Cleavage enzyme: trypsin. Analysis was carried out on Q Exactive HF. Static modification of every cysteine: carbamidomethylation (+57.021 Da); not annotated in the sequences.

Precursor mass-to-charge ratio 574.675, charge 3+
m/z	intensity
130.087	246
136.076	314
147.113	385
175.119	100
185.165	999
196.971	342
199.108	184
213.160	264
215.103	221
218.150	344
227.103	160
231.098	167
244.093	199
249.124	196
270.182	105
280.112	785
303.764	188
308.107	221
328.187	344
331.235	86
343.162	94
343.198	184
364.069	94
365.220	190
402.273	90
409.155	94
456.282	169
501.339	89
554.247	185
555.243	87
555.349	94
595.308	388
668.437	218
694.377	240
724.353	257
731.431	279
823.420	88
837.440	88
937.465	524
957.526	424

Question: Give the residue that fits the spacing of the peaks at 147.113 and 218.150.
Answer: The gap amounts to 71.037; the matching residue is alanine (A) at residue mass 71.037.

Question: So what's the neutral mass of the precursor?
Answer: Subtract 1.00728 from the m/z and multiply the result by 3: 1721.003 Da.

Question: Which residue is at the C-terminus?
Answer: The residue is lysine (K).

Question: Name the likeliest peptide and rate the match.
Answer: VKDVLLPPETEVALAK (prob. 0.98)

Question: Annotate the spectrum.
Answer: 957.53: y9 | 147.11: y1 | 328.19: internal-DVL | 218.15: y2 | 731.43: y7 | 130.09: y1-NH3 | 668.44: b6 | 554.25: internal-PPETE | 343.20: b3 | 456.28: internal-KDVL | 555.35: b5 | 402.27: y4 | 501.34: y5 | 331.24: y3

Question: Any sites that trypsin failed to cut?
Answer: 1 in total, after K2.